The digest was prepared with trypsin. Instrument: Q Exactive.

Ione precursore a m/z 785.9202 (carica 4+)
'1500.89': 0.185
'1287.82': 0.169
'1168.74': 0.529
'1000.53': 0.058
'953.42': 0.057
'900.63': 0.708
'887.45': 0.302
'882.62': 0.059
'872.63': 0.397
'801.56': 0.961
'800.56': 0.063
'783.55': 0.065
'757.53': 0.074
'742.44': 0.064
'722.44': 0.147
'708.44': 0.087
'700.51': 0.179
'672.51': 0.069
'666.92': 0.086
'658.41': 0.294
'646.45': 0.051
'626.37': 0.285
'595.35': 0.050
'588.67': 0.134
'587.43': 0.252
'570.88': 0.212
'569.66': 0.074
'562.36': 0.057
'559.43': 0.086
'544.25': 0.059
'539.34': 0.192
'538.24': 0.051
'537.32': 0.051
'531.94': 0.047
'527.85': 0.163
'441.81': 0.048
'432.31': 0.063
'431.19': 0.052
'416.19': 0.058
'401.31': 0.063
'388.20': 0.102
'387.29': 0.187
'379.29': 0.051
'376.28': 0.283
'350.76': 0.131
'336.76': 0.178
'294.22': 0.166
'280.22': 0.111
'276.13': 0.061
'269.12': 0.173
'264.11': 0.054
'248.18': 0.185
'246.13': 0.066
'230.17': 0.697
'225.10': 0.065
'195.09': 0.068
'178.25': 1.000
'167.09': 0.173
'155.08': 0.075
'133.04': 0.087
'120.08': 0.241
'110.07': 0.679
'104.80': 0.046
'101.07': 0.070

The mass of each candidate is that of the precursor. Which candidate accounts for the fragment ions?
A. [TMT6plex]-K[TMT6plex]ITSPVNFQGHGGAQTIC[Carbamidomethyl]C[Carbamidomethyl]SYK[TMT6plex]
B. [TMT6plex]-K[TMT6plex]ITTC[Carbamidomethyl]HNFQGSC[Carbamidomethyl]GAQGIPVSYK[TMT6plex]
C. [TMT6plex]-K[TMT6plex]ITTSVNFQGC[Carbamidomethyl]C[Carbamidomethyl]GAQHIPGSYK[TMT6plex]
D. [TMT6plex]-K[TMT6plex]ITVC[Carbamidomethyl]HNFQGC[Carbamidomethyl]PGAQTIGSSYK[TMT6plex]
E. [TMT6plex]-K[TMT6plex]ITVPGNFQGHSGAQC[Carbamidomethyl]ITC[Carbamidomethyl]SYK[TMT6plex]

(E)
The counts of b and y ions that match are 8 for A, 8 for B, 8 for C, 9 for D and 16 for E.

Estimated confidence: very strong
Marked peaks: imm(H) at 110.07, imm(F) at 120.08, int. GH-CO at 167.09, int. GH at 195.09, int. HS at 225.10, intact tag at 230.17, int. PGN at 269.12, int. FQ at 276.13, b1++ at 294.22, b2++ at 350.76, y1 at 376.28, int. PGNF at 416.19, b4-H2O++ at 441.81, b6++ at 527.85, y2 at 539.34, int. PGNFQ at 544.25, a1 at 559.43, b1 at 587.43, y3 at 626.37, b8++ at 658.41, a2 at 672.51, b2 at 700.51, b9++ at 722.44, b10-NH3++ at 742.44, b3-H2O at 783.55, b3 at 801.56, a4 at 872.63, b4-H2O at 882.62, y5 at 887.45, b4 at 900.63, y6 at 1000.53, b7 at 1168.74, b10 at 1500.89